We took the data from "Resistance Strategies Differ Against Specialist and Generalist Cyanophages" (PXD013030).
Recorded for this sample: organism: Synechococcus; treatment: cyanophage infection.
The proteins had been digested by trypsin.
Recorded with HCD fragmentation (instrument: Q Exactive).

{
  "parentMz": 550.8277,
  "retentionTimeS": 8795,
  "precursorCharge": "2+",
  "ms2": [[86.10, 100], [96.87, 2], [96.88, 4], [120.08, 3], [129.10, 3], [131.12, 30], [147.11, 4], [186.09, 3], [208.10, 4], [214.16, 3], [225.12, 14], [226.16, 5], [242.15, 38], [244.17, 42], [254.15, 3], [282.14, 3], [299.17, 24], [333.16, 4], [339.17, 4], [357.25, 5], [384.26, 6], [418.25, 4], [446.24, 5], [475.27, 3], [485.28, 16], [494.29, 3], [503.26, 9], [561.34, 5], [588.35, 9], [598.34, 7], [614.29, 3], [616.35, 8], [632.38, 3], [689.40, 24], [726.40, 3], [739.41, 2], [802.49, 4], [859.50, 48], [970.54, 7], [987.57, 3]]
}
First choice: IQGIGAGFIPK (confident, 99%)
Modifications: none
Monoisotopic mass: 1099.6390 Da
Precursor error: +1.7 ppm
Cleavages seen: 9 of 10
Order not shown by the fragments: G7-F8
Explained peaks: 147.11 = y1, 244.17 = y2, 357.25 = y3, 561.34 = y5, 632.38 = y6, 689.40 = y7, 802.49 = y8, 859.50 = y9, 987.57 = y10, 494.29 = y10++, 242.15 = b2, 299.17 = b3, 129.10 = y1-H2O, 226.16 = y2-H2O, 970.54 = y10-NH3, 225.12 = b2-NH3, 282.14 = b3-NH3, 726.40 = b8-H2O, 214.16 = a2, 186.09 = int QG, 333.16 = int GAGF, 86.10 = Imm-L/I, 120.08 = Imm-F